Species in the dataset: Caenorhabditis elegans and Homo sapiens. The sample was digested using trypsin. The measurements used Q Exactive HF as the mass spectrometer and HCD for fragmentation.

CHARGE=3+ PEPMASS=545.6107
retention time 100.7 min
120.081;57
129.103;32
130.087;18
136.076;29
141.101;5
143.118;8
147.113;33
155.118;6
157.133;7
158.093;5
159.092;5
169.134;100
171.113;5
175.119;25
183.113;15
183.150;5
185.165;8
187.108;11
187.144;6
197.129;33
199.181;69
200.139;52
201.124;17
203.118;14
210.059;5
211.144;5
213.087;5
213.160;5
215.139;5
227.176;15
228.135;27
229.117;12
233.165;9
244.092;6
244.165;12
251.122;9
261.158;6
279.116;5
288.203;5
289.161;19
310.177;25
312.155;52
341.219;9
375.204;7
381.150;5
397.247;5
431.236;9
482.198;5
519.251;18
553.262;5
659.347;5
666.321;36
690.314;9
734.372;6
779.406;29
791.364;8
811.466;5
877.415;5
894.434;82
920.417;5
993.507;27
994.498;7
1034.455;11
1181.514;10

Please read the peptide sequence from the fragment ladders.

The neutral mass calculated from the precursor m/z 545.6107 and charge 3+ is 1633.810 Da.

y ions in order from the C-terminus, measured from water plus a proton (19.018):
y1 147.113: +128.095 = K
y2 310.177: +163.064 = Y
y4 553.262: +243.085 = a gap consistent with D + Q, or E + N, or G + W
y6 791.364: +238.102 = a gap consistent with H + T
y7 920.417: +129.053 = E
y8 1034.455: +114.038 = N
y9 1181.514: +147.059 = F
Subtracting the last y ion from MH+: 453.30 = an unresolved gap

b ions read from the N-terminal end; the starting point is a proton (1.007):
b2 227.176: +226.169 = a mass that would fit L/I + L/I
b3 341.219: +114.043 = N

Joining the ladders at b 341.219 and y 1181.514: 113.09 = L/I

From these steps alone: [226.169]NLFNE[238.102][243.085]YK. L is written for L/I.

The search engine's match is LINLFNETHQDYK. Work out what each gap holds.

LI weighs 226.168, for the gap of 226.169.
TH weighs 238.107, for the gap of 238.102.
QD weighs 243.086, for the gap of 243.085.
The whole peptide comes to 1633.810 Da, against 1633.810 measured.

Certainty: high, 99%
Peak assignments:
- 199.181: a2
- 120.081: imm. F
- 147.113: y1
- 129.103: y1-H2O
- 136.076: imm. Y
- 310.177: y2
- 130.087: y1-NH3
- 227.176: b2
- 1034.455: y8
- 1181.514: y9
- 341.219: b3
- 791.364: y6
- 375.204: int NLF
- 553.262: y4
- 920.417: y7
- 482.198: int NETH
- 381.150: int HQD